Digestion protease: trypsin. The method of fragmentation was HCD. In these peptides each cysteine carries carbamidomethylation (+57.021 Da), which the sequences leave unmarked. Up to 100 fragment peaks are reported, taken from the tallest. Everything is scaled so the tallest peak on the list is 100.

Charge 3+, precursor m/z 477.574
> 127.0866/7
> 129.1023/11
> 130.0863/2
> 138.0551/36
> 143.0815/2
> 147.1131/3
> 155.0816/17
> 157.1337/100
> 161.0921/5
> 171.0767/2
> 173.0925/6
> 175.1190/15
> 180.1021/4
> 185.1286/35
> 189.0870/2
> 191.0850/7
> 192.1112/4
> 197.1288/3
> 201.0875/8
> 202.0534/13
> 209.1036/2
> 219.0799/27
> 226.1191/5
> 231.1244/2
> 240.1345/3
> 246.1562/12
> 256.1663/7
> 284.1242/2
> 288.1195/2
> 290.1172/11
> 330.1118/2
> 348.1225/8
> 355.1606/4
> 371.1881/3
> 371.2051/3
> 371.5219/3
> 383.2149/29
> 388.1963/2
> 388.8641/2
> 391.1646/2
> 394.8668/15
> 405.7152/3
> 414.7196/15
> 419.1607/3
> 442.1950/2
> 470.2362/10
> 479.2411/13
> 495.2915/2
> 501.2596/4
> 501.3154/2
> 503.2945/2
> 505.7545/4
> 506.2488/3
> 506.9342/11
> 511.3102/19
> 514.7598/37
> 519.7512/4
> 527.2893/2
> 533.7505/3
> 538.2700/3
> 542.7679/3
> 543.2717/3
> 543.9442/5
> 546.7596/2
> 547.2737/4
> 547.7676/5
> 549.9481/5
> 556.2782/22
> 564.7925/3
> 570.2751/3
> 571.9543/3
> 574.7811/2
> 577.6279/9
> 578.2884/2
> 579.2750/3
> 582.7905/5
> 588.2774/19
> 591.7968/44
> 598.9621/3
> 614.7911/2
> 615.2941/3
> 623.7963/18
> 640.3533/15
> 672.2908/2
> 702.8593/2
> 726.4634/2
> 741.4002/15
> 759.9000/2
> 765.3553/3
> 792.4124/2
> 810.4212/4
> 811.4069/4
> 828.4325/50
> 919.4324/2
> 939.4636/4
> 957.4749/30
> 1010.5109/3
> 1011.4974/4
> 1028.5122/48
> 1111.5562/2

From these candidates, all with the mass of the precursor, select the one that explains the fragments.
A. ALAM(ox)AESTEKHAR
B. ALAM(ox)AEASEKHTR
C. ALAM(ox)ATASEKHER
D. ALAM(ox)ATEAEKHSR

A, that is, ALAM(ox)AESTEKHAR. The number of matched b and y ions is 18 for A, 11 for B, 9 for C and 9 for D.

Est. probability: 99%
Fragment matches: 175.1190 is y(1), 246.1562 is y(2), 383.2149 is y(3), 192.1112 is y(3)(2+), 511.3102 is y(4), 640.3533 is y(5), 741.4002 is y(6), 371.2051 is y(6)(2+), 828.4325 is y(7), 414.7196 is y(7)(2+), 957.4749 is y(8), 479.2411 is y(8)(2+), 1028.5122 is y(9), 514.7598 is y(9)(2+), 588.2774 is y(10)(2+), 623.7963 is y(11)(2+), 185.1286 is b(2), 256.1663 is b(3), 810.4212 is y(7)-H2O, 811.4069 is y(7)-NH3, 405.7152 is y(7)-H2O(2+), 939.4636 is y(8)-H2O, 470.2362 is y(8)-H2O(2+), 1010.5109 is y(9)-H2O, 505.7545 is y(9)-H2O(2+), 506.2488 is y(9)-NH3(2+), 1111.5562 is y(10)-CH4SO, 556.2782 is y(10)-CH4SO(2+), 579.2750 is y(10)-H2O(2+), 591.7968 is y(11)-CH4SO(2+), 614.7911 is y(11)-H2O(2+), 157.1337 is a(2), 161.0921 is internal-ST-CO, 171.0767 is internal-ST-H2O, 173.0925 is internal-AE-CO, 189.0870 is internal-ST, 191.0850 is internal-AM(ox)-CO, 201.0875 is internal-AE, 209.1036 is internal-HA, 219.0799 is internal-AM(ox), 288.1195 is internal-AES, 290.1172 is internal-AM(ox)A, 330.1118 is internal-M(ox)AE-H2O, 348.1225 is internal-M(ox)AE, 419.1607 is internal-AM(ox)AE, 615.2941 is y(11)-H2O(2+) M+1